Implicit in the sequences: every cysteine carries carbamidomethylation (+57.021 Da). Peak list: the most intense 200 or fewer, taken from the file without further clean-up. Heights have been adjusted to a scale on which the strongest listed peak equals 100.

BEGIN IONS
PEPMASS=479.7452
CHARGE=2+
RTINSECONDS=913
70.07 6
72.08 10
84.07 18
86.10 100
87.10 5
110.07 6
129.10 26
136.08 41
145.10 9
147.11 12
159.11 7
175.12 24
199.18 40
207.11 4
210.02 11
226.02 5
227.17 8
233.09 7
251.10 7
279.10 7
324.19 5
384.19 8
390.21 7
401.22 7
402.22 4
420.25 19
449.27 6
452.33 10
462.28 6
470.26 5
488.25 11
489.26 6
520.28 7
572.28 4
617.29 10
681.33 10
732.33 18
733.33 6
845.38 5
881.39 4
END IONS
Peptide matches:
#1 ILDESPER [99%]
PTMs: none
Elemental formula: C40H67N11O16
Calculated mass: 957.4767 Da
Explained intensity: 44%
Bond coverage: 5 of 7
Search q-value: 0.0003
From protein: Arginine--tRNA ligase (argS, Q04I94)
Residues: 527-534
Fragment assignments:
  175.12 y1 +R
  488.25 y4 +SPE
  617.29 y5 +E
  845.38 y7 +LD
  227.17 b2 +IL
  384.19 y3-NH3
  324.19 b3-H2O
  199.18 a2
  70.07 imm(P)
  86.10 imm(L/I)
  87.10 imm(L/I) isotope

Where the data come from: The study covers Streptococcus pneumoniae TIGR4 and Streptococcus pneumoniae D39. Sample details: strain: TIGR4; genotype: wild type; material: cell lysate; extract: size-exclusion fractions 4-5, >10 kDa, SDS-PAGE band. Peptides were generated by digestion with trypsin. The instrument in this experiment was Q Exactive HF.